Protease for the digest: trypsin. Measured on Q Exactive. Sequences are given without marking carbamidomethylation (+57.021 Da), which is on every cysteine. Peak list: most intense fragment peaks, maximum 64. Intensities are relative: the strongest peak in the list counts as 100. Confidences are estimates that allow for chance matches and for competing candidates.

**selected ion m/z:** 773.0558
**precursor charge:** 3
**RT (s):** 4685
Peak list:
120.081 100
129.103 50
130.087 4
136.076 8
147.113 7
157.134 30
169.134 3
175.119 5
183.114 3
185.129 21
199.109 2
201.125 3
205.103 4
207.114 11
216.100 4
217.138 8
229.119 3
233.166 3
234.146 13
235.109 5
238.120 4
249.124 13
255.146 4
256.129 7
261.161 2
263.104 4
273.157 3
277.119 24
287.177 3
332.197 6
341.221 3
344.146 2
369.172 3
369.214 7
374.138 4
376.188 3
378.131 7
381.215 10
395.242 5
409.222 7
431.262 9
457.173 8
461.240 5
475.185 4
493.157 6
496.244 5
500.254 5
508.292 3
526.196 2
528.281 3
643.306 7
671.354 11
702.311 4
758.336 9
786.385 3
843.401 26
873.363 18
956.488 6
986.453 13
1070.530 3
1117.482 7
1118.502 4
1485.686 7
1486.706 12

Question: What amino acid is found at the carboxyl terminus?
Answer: K, lysine.

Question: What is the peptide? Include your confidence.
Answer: {"ALFEVGSKPSALMIDDFDFSK": "confident, 99%"}

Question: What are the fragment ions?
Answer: immonium F 120.081, y1-H2O 129.103, y1-NH3 130.087, y1 147.113, a2 157.134, b2 185.129, int(EV-CO) 201.125, int(FS-CO) 207.114, int(EV) 229.119, int(LF-CO) 233.166, y2 234.146, int(FS) 235.109, int(PSA-H2O) 238.120, int(FE-CO) 249.124, int(GSK-H2O) 255.146, int(PSA) 256.129, int(LF) 261.161, int(DF) 263.104, int(GSK) 273.157, int(FE) 277.119, b3 332.197, int(IDD) 344.146, int(PSAL) 369.214, int(FEV) 376.188, int(DDF) 378.131, y3 381.215, b4 461.240, int(MIDD) 475.185, int(DDFD) 493.157, y4 496.244, b10-NH3 2+ 500.254, y5 643.306, y6 758.336, y7 873.363, y8 986.453, y9 1117.482, y13 1485.686

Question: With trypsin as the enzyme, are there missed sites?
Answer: None were missed.